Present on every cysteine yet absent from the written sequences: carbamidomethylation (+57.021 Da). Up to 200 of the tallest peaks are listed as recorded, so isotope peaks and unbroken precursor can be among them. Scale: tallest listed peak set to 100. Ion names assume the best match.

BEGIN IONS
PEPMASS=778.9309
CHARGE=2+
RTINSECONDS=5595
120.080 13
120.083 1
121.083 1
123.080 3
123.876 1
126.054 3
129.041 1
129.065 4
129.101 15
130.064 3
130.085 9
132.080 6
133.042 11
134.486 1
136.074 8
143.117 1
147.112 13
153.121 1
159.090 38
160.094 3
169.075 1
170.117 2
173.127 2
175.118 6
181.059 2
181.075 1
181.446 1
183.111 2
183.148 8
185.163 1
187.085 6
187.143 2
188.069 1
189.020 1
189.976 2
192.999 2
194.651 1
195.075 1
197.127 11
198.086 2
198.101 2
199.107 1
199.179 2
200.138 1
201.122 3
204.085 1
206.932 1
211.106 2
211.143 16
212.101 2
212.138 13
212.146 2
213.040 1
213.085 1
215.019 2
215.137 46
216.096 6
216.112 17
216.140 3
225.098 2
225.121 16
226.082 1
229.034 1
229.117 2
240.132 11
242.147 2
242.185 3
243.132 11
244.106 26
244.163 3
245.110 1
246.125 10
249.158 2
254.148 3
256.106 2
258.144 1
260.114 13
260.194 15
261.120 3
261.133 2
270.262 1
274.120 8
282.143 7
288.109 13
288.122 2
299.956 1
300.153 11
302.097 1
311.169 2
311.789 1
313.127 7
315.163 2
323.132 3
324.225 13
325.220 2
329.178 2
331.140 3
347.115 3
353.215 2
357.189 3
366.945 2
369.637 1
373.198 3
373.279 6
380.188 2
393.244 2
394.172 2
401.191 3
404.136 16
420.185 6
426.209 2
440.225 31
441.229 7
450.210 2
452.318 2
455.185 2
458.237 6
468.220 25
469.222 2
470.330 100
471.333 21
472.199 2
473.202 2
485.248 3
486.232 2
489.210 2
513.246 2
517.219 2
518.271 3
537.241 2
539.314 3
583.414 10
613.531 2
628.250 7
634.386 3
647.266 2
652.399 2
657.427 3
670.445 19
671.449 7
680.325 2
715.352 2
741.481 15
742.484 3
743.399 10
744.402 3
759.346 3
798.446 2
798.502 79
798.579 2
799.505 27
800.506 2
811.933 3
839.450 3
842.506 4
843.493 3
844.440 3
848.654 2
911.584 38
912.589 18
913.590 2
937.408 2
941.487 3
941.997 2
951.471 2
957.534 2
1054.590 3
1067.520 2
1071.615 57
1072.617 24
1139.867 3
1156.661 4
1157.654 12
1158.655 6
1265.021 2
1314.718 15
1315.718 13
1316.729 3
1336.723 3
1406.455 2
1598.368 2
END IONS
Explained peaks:
147.112 → y1 +K
260.194 → y2 +L
373.279 → y3 +L
470.330 → y4 +P
583.414 → y5 +L
670.445 → y6 +S
741.481 → y7 +A
798.502 → y8 +G
911.584 → y9 +L
1071.615 → y10 +C
1314.718 → y12 +GW
243.132 → b2 +EI
300.153 → b3 +G
486.232 → b4 +W
759.346 → b6 +CL
129.101 → y1-H2O
130.085 → y1-NH3
242.185 → y2-H2O
452.318 → y4-H2O
1054.590 → y10-NH3
225.121 → b2-H2O
282.143 → b3-H2O
468.220 → b4-H2O
628.250 → b5-H2O
215.137 → a2
458.237 → a4
129.065 → internal GA
173.127 → internal SL-CO
183.111 → internal SL-H2O
183.148 → internal LP-CO
198.086 → internal GAS-H2O
201.122 → internal SL
211.143 → internal LP
216.096 → internal GAS
216.112 → internal GW-CO
242.147 → internal LGA
244.106 → internal GW
246.125 → internal CL-CO
274.120 → internal CL
324.225 → internal LPL
329.178 → internal LGAS
331.140 → internal CLG
347.115 → internal WC
357.189 → internal IGW
404.136 → internal GWC
517.219 → internal IGWC
133.042 → imm(C(cam))
159.090 → imm(W)
160.094 → imm(W) 13C
212.146 → internal LP 13C
216.140 → a2 13C
245.110 → internal GW 13C
469.222 → b4-H2O 13C
471.333 → y4 13C
671.449 → y6 13C
742.484 → y7 13C
799.505 → y8 13C
800.506 → y8 13C2
912.589 → y9 13C
913.590 → y9 13C2
1072.617 → y10 13C
1315.718 → y12 13C
1316.729 → y12 13C2
Candidates, best first:
1. EIGWCLGASLPLLK, probability 0.99
PTMs: only the fixed ones; Molecular formula: C72H117N17O19S; Monoisotopic mass: 1555.8432 Da; Intensity explained: 70%

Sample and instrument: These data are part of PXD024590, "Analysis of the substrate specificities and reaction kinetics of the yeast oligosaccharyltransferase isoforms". The specimen is from Saccharomyces cerevisiae. Conditions of this sample: strain: BY4742 derivative; material: purified oligosaccharyltransferase complex; genotype: OST3 complex only (ost6 deletion, OST3 overexpression, OST4-1D4 tag); extract: tryptic peptides, EndoH deglycosylated. The protease used was trypsin. Instrument = Q Exactive; fragmentation = HCD.